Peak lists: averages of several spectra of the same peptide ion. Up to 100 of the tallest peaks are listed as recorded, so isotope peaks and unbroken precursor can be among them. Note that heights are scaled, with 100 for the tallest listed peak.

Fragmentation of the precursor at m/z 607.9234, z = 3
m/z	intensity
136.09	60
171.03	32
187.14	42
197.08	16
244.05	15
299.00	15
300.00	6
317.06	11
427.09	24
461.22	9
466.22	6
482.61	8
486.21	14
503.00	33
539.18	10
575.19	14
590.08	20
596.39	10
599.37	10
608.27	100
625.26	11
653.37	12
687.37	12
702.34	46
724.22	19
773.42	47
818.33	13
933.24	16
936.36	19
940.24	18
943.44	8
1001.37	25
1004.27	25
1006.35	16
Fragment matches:
- y3 +HDR, 427.09
- y7, 933.24
- y8 +A, 1004.27
- y11++ +DSV, 653.37
- b3 +TSQ, 317.06
- b8, 818.33
- b2-H2O, 171.03
- b3-H2O, 299.00
- y8++ or b10++, 503.00
Putative IDs:
1) TSQISDSVADEM[Oxidation]DHDR (good, 90%)
Formula: C70H112N22O33S
Calculated monoisotopic mass: 1820.7483 Da
Backbone bonds with an ion: 5 of 15

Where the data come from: The sample derives from Zea mays. Fragmentation mode: HCD. Fragment masses are of low resolution, good to about 0.5 m/z.